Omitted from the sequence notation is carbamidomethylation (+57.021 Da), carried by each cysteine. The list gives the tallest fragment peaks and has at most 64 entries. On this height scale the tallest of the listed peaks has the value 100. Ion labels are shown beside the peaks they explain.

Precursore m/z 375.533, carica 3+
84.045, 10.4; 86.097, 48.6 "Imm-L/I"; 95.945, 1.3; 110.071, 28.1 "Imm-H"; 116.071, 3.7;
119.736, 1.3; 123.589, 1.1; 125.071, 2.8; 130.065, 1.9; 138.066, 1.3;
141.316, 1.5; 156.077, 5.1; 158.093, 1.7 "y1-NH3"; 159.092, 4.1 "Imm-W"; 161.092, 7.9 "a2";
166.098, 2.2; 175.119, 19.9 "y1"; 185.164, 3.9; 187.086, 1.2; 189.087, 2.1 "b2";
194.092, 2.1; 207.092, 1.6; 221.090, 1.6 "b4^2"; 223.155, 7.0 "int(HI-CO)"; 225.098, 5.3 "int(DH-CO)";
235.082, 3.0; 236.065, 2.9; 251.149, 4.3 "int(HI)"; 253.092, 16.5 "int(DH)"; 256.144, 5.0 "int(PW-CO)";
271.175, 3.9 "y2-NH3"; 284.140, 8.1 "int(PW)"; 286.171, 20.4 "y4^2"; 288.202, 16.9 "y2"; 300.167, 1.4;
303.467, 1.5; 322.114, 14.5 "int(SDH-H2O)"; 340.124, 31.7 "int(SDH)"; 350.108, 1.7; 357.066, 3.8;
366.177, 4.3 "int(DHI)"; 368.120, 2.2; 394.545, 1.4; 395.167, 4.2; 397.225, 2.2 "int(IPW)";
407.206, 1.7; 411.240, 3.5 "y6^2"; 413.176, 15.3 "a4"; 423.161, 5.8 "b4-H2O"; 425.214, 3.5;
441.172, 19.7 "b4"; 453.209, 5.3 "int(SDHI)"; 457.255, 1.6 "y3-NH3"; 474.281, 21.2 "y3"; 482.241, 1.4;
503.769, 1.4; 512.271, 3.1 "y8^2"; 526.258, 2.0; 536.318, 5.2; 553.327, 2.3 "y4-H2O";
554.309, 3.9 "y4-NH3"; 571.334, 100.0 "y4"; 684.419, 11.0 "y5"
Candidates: {"TSDHIPWLR": "99%"}
Modifications: none
Theoretical neutral mass: 1123.5774 Da
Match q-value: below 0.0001
From protein: Spore cortex lytic enzyme (BATR1942_00375, A0ABN3Z4V8)
Protein's organism: Bacillus atrophaeus
Order taken from the database: none

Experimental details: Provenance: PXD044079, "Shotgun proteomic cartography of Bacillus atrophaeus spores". Source organism: Bacillus atrophaeus ATCC 9372. Sample conditions: strain: ATCC 9372; material: spores; extract: SDS-PAGE single band, trypsin digest. Proteolytic enzyme: trypsin. Acquired on Q Exactive HF.